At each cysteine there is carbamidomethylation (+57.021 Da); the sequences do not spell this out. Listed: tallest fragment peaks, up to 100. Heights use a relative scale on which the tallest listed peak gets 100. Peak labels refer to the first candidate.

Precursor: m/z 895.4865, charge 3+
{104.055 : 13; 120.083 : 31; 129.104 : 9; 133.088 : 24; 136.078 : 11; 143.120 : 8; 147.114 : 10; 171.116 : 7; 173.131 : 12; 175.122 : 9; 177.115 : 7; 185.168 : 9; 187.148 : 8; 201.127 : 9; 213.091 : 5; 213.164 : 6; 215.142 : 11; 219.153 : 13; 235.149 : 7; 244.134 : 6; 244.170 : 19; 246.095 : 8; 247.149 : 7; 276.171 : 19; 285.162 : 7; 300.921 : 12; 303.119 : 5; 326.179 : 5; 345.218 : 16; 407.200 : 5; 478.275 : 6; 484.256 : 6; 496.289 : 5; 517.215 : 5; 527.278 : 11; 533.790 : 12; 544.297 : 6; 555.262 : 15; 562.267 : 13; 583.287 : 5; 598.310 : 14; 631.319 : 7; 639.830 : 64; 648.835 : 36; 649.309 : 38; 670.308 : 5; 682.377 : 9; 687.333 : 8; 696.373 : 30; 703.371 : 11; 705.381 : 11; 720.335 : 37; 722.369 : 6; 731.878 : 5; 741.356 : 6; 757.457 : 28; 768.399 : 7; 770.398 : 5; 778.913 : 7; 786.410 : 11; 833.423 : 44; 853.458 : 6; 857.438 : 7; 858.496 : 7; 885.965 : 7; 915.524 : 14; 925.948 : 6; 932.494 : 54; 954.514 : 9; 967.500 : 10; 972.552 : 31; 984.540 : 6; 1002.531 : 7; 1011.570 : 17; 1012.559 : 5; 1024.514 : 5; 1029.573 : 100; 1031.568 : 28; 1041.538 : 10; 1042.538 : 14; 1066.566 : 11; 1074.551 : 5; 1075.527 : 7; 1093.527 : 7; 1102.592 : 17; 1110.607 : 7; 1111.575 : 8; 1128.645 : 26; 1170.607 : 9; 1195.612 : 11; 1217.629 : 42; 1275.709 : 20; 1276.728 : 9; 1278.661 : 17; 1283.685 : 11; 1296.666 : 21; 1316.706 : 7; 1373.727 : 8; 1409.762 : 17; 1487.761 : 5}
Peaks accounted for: y11 = 1029.573 | b11-H2O^2 = 639.830 | b11^2 = 648.835 | y10 = 972.552 | imm F = 120.083 | b12-H2O^2 = 696.373 | y7 = 757.457 | y12 = 1128.645 | b11 = 1296.666 | y13 = 1275.709 | y2 = 244.170 | b11-H2O = 1278.661 | b12 = 1409.762 | y11-H2O = 1011.570 | y3 = 345.218 | b10^2 = 598.310 | y9 = 915.524 | int(FV-CO) = 219.153 | b9^2 = 533.790 | b9 = 1066.566 | b10 = 1195.612 | b12^2 = 705.381 | a2 = 215.142 | y1 = 147.114 | b8 = 967.500 | y1-H2O = 129.104 | y8 = 858.496 | b13^2 = 778.913 | int(FV) = 247.149 | b7 = 853.458 | b8^2 = 484.256 | b13-NH3^2 = 770.398 | y11-NH3 = 1012.559
Suggested sequence: LEERPVENVETIFVGGGTPTTLTPK
Reliability: 0.99
Formula: C119H194N30O40; Bonds covered: 15 of 24; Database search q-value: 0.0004; Protein match: Heme chaperone HemW (hemN, A0A1D2LDX4); Protein's organism: Brochothrix thermosphacta; Residues the ladder does not order: L1-E7, P19-L22

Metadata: Sample details: material: bacterial cells; medium: meat simulation medium; time: exponential growth phase. Digestion enzyme: trypsin. The fragmentation method was HCD, and the measurements were made on Q Exactive HF-X.